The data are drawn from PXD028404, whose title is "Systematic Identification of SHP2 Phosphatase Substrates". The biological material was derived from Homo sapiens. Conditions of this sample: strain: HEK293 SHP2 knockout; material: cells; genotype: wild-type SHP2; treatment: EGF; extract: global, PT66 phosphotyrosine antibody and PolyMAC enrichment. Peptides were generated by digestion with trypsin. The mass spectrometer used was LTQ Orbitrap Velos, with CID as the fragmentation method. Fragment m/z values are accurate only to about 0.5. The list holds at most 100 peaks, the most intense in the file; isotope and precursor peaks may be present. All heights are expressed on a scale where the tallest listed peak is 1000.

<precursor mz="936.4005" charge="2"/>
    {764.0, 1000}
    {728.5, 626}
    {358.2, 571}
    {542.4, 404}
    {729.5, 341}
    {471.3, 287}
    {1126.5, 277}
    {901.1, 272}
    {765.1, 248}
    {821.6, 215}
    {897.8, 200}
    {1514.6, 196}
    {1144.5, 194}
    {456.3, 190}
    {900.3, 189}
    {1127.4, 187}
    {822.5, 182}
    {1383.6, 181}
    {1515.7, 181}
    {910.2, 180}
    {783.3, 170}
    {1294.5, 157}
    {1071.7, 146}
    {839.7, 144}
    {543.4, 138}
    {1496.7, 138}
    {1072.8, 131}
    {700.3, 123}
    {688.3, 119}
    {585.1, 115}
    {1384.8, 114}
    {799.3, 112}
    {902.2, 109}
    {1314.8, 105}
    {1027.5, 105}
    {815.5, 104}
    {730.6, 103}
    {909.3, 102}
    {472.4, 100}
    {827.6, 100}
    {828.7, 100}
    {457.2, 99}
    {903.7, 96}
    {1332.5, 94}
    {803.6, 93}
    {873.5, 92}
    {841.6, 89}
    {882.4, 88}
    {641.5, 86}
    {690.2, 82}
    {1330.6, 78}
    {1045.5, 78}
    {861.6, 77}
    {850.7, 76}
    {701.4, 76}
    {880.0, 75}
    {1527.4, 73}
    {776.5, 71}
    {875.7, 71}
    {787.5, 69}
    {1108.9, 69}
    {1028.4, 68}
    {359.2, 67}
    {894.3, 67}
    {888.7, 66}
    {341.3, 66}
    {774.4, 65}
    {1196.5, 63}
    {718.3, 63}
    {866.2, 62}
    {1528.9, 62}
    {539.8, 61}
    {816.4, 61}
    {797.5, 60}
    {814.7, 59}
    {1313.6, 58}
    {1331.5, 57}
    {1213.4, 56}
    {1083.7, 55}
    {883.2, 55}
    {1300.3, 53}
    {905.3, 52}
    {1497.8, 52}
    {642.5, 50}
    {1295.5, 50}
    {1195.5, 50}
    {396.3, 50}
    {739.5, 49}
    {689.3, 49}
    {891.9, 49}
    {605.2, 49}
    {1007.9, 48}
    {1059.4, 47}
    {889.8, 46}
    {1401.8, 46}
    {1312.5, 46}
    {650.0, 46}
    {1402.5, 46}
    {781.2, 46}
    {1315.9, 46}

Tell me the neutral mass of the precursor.
That works out to 1870.786 Da: (m/z − 1.00728) × 2.

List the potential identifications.
ETDPDY[+79.9663]EDVSVALPNK
Probability: 99%

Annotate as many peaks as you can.
341.3,y3-17
358.2,y3
359.2,y3 13C
471.3,y4
472.4,y4 13C
542.4,y5
543.4,y5 13C
641.5,y6
728.5,y7
729.5,y7 13C
764.0,y13^2
783.3,b6-18
821.6,y14^2
827.6,y8
1027.5,b8-18
1028.4,b8-18 13C
1045.5,b8
1071.7,y10
1126.5,b9-18
1127.4,b9-18 13C
1144.5,b9
1312.5,b11-18
1314.8,y11
1315.9,y11 13C
1330.6,b11
1331.5,b11 13C
1383.6,b12-18
1384.8,b12-18 13C
1496.7,b13-18
1497.8,b13-18 13C
1514.6,b13
1515.7,b13 13C

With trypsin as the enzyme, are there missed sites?
No.